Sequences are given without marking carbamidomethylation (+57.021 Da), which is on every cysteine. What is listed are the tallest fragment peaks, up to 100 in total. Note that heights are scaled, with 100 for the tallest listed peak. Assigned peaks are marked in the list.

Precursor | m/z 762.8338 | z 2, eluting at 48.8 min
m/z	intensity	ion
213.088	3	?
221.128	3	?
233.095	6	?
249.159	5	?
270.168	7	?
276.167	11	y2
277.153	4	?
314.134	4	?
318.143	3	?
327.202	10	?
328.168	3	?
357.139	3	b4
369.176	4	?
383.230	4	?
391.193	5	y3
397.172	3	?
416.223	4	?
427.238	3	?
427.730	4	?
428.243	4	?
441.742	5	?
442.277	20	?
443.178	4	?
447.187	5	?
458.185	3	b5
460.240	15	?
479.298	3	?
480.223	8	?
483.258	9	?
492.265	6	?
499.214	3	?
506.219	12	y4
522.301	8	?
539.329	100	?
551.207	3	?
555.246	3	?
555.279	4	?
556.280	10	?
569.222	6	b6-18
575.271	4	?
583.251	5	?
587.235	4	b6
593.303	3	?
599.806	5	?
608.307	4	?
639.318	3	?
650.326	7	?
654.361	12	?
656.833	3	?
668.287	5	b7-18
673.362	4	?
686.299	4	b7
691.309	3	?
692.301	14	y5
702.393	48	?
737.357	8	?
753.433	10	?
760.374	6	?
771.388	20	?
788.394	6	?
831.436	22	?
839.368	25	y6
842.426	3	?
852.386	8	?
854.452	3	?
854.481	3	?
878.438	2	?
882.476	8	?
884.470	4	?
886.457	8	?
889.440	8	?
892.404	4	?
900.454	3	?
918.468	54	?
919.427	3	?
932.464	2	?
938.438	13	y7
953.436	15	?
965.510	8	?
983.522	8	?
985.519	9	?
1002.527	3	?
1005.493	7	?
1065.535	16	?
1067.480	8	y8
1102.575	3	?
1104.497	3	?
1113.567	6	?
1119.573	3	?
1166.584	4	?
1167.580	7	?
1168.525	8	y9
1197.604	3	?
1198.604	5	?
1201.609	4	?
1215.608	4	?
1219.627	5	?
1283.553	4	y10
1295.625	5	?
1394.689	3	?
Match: SGPDTEVFWN[Deamidated]DTR, 99%
Modified residues: deamidation on N10 | Molecular formula: C66H93N17O25 | Calculated mass: 1523.6529 Da | Precursor error: +0.1 ppm | Intensity explained: 15% | Cleavages seen: 9 of 12 | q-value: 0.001 | Observed mass: 1523.653 Da | Order not shown by the fragments: S1-P3, T12-R13

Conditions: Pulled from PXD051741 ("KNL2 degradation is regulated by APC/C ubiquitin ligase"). Sample species: Arabidopsis thaliana. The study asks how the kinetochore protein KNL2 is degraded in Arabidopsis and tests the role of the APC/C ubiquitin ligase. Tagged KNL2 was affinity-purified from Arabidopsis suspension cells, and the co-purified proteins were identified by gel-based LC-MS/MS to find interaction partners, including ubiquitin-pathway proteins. The sample: extract: IgG bead affinity purification, in-gel tryptic digest. Protease: trypsin. Spectrometer: maXis.